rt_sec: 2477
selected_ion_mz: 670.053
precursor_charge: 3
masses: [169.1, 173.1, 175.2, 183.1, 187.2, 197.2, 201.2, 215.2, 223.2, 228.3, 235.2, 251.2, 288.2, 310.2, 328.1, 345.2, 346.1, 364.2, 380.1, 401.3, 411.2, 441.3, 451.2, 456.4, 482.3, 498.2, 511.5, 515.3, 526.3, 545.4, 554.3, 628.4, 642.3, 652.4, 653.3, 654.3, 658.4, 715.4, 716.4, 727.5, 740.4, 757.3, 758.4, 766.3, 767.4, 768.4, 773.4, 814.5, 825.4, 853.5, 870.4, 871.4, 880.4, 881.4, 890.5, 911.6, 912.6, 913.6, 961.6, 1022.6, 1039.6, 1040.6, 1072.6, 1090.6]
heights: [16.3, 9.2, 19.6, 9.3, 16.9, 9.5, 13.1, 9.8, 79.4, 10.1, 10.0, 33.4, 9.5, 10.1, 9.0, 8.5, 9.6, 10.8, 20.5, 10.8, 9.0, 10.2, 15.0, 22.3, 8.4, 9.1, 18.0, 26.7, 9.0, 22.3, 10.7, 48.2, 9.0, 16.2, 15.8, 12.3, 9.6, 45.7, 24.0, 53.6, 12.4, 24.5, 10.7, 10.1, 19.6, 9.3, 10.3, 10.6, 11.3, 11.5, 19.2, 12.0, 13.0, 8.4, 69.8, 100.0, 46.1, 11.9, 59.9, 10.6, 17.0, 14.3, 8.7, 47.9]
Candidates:
1. LTLEDANIVQPVGLTVLGR (near certain)
Calculated mass: 2007.1364 Da
Bond coverage: 11 of 18
Residues whose order the peaks leave open: L1-T2, L3-N7, T15-V16, L17-G18
Annotated peaks: 175.2 y1, 345.2 y3, 173.1 y3^2, 545.4 y5, 658.4 y6, 715.4 y7, 814.5 y8, 911.6 y9, 456.4 y9^2, 1039.6 y10, 215.2 b2, 757.3 b7, 870.4 b8, 1022.6 y10-NH3, 197.2 b2-H2O, 310.2 b3-H2O, 740.4 b7-NH3, 187.2 a2, 328.1 b3 or y3-NH3, 716.4 y7 iso1, 758.4 b7 iso1, 871.4 b8 iso1, 912.6 y9 iso1, 1040.6 y10 iso1

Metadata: Taxonomy: Mus musculus. ZDHHC20, a palmitoyl transferase found in an shRNA screen to promote the metastatic outgrowth of pancreatic cancer cells, was knocked out by CRISPR/Cas9 in mouse pancreatic cancer cells. The cell surface proteome of the knockout cells was compared with that of the parental cells. Sample details: material: pancreatic cancer cells; genotype: wild type (parental); extract: cell surface biotinylation enrichment. The peptides result from digestion with trypsin. Recorded with HCD fragmentation (instrument: Orbitrap Fusion Lumos). Low-resolution MS/MS; allow 0.5 m/z on fragment masses.